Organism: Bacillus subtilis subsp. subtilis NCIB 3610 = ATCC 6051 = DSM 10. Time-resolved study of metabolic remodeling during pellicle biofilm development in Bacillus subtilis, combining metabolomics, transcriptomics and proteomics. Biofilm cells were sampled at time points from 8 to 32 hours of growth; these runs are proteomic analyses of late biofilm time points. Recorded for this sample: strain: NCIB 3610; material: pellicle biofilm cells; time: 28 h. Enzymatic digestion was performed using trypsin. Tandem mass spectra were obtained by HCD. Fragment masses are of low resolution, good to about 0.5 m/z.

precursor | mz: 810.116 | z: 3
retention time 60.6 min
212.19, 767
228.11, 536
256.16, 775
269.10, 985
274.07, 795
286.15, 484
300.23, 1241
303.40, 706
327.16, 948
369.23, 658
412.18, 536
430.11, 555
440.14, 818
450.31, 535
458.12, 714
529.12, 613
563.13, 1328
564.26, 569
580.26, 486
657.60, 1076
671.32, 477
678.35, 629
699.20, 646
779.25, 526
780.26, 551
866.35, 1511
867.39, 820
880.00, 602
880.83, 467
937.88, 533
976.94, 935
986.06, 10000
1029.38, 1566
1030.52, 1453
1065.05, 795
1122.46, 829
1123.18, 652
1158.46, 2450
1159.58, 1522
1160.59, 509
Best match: no peptide assigned
Observed mass: 2427.326 Da